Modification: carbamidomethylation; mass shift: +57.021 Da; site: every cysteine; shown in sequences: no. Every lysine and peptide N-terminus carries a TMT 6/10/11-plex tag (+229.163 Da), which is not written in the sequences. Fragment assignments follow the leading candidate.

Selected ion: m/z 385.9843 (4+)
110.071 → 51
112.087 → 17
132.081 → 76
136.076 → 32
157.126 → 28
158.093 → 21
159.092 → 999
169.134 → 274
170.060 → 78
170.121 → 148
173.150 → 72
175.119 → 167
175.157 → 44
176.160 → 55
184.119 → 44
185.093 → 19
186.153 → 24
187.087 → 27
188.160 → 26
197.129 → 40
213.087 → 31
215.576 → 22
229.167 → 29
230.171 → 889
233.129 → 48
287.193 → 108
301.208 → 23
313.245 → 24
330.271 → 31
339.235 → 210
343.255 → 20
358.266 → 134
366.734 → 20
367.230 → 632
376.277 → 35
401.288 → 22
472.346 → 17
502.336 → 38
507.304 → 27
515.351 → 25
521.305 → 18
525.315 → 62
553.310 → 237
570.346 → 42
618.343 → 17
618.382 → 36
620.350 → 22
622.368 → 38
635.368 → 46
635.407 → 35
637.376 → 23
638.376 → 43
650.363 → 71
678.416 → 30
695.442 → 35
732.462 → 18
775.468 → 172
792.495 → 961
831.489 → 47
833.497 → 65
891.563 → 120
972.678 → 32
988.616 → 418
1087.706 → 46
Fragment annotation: 175.119 -> y1 +R; 695.442 -> y3 +YK; 792.495 -> y4 +P; 891.563 -> y5 +V; 988.616 -> y6 +P; 367.230 -> b1 +H; 184.119 -> b1²⁺; 553.310 -> b2 +W; 650.363 -> b3 +P; 158.093 -> y1-NH3; 515.351 -> y2-NH3; 678.416 -> y3-NH3; 775.468 -> y4-NH3; 339.235 -> a1; 525.315 -> a2; 622.368 -> a3; 169.134 -> PV-CO internal; 197.129 -> PV internal; 618.382 -> PYK internal; 110.071 -> immonium H; 112.087 -> immonium R-NH3; 136.076 -> immonium Y; 159.092 -> immonium W; 230.171 -> intact tag
Leading candidate: HWPVPYKR
Probability correct: 99%
Modified residues: only the fixed ones; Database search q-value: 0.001; Species: Homo sapiens; Measured neutral mass: 1539.908 Da

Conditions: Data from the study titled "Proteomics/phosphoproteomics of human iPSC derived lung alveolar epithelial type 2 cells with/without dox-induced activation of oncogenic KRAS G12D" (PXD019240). Source species: Homo sapiens. Proteins were cut into peptides with trypsin. The instrument used was Q Exactive HF-X. These are deconvoluted peaks, so an ion of higher charge, the precursor included, can appear at its 1+ m/z.